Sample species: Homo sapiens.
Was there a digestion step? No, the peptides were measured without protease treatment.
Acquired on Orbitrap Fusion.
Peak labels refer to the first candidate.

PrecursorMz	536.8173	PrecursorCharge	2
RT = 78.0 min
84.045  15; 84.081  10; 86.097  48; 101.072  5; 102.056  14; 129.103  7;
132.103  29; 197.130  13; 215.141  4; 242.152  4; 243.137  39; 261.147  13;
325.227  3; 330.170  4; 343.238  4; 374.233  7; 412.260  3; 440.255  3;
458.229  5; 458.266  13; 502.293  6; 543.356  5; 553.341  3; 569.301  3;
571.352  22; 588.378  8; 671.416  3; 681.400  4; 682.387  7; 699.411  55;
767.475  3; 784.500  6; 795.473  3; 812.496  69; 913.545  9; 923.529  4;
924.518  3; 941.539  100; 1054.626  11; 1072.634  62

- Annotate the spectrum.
  84.045: imm(E-H2O), 84.081: imm(K-NH3), 86.097: imm(L/I), 101.072: imm(Q), 102.056: imm(E), 132.103: y1, 197.130: internal LT-H2O, 215.141: internal LT, 242.152: internal IQ, 243.137: y2-H2O, 261.147: y2, 325.227: b3-H2O, 330.170: internal LTD, 343.238: b3, 374.233: y3, 440.255: b4-H2O, 458.229: internal TDIQ, 458.266: b4, 502.293: y4, 543.356: a5, 553.341: b5-H2O, 571.352: b5, 671.416: a6, 681.400: b6-H2O, 682.387: b6-NH3, 699.411: b6, 784.500: a7, 795.473: b7-NH3, 812.496: b7, 913.545: a8, 923.529: b8-H2O, 924.518: b8-NH3, 941.539: b8, 1072.634: precursor

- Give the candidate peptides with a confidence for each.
  KLTDIQIEL 0.99

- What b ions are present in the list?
  b3, b4, b5, b6, b7 and b8.

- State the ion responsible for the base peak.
  It is b8 at m/z 941.539: the first 8 residues (KLTDIQIE), charge 1+.

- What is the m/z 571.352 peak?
  m/z 571.352: b5, the first 5 residues (KLTDI), charge 1+.